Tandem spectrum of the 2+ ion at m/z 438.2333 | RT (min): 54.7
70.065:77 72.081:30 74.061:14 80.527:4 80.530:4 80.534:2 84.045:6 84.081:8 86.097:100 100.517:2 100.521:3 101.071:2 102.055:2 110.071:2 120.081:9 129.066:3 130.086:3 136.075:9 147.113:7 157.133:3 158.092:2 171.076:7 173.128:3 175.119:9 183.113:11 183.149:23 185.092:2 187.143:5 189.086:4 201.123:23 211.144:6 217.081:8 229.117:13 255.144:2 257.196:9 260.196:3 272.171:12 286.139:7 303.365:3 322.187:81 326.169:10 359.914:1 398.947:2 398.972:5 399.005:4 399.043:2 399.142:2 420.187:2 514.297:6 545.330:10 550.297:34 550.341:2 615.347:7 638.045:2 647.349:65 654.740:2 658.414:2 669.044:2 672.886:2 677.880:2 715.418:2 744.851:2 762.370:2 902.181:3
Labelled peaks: y1 +R (175.12) | y2 +F (322.19) | y4 +LD (550.30) | y5 +P (647.35) | y6 +D (762.37) | b2 +LD (229.12) | b3 +P (326.17) | y1-NH3 (158.09) | y3-NH3 (420.19) | a2 (201.12) | internal-PL-CO (183.15) | internal-PL (211.14) | imm(P) (70.07) | imm(L/I) (86.10) | imm(F) (120.08)
Candidates, best first:
* LDPLDFR	95%
Modified residues: none
Molecular formula: C40H62N10O12
Monoisotopic mass: 874.4549 Da
Species: Schistosoma mansoni
Order not shown by the fragments: L4-D5

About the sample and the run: Sampled organism(s): Schistosoma mansoni. Conditions of this sample: material: esophageal fragment of adult worm; time: adult, 45 days after mouse infection. The digest was prepared with trypsin. The mass spectrometer used for acquisition was Q Exactive HF.